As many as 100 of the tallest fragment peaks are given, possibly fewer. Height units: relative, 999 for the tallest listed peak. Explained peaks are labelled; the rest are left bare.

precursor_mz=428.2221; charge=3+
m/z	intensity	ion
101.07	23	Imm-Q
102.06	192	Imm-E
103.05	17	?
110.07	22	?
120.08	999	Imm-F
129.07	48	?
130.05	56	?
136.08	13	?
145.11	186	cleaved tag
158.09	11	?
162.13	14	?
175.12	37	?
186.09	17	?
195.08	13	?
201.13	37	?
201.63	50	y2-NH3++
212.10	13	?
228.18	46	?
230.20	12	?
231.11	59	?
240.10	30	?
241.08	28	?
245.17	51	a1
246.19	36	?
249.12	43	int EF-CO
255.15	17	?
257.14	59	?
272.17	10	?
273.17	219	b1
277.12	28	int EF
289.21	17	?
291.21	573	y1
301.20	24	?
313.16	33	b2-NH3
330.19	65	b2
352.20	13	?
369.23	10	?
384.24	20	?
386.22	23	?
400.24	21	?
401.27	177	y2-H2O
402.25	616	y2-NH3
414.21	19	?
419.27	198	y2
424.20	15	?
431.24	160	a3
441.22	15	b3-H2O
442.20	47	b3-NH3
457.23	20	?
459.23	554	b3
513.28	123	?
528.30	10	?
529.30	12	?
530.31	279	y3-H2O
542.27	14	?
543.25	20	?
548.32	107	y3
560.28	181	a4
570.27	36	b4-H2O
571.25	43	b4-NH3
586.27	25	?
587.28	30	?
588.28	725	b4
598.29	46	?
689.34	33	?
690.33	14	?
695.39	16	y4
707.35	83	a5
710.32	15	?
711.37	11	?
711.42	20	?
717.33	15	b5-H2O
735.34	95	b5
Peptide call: [iTRAQ4plex]-QGEEFEQK[iTRAQ4plex]
Estimated confidence: confident
Alternative assignments: none in contention
Mods: an iTRAQ 4-plex tag on the N-terminus and an iTRAQ 4-plex tag on K8
Share of listed intensity explained: 83%
Bonds covered: 7 of 7
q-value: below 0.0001
Observed mass: 1281.644 Da
Order not shown by the fragments: none

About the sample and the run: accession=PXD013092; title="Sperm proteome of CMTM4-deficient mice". In terms of species, the sample is from Mus musculus. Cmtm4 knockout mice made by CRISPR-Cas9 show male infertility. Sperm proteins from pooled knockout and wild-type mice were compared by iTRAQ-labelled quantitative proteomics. The sample: material: sperm; itraq mix: Cmtm4 knockout and wild type. Cleavage enzyme: trypsin. MS/MS acquired on Q Exactive.